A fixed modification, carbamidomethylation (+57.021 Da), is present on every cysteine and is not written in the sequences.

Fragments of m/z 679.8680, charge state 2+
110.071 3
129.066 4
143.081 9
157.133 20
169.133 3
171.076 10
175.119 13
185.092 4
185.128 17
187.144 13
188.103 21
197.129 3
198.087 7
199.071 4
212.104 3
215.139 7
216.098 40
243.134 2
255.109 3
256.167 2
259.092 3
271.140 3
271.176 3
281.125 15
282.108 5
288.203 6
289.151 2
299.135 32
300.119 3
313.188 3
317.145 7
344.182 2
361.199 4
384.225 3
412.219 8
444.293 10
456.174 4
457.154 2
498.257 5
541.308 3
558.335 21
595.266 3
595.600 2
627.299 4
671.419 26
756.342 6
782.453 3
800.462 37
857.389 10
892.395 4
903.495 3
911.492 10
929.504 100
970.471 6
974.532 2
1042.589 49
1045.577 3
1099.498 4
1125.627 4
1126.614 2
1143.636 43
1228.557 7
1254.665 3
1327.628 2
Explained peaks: y1 +R (175.119), y2 +L (288.203), y4 +GV (444.293), y5 +N (558.335), y6 +L (671.419), y7 +E (800.462), y8 +E (929.504), y9 +I (1042.589), y10 +T (1143.636), b2 +NT (216.098), b3 +T (317.145), y2-NH3 (271.176), y5-NH3 (541.308), y7-H2O (782.453), y8-H2O (911.492), y10-H2O (1125.627), y10-NH3 (1126.614), b2-H2O (198.087), b2-NH3 (199.071), b3-H2O (299.135), b3-NH3 (300.119), b4-H2O (412.219), a2 (188.103), a3 (289.151), int. TI-CO (187.144), int. TI-H2O (197.129), int. TI (215.139), int. IE (243.134), int. EE (259.092), int. NGV (271.140), int. TIE (344.182), int. LNGV (384.225)
Candidates:
1. NTTIEELNGVLR [0.99]
Explained intensity: 74%; Cleavages seen: 9 of 11; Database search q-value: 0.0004; Measured neutral mass: 1357.721 Da
Likely also present: ALAPNEDVEELTEEHWR (3+, m/z 679.99): b2 (185.128), b3 (256.167), y2 (361.199), y3 (498.257), y4 (627.299), y5 (756.342), y6 (857.389), y7 (970.471), y9 (1228.557), y10 (1327.628)

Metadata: Digestion was done with trypsin. For these measurements the instrument was Orbitrap Exploris 480 and fragmentation was done by HCD.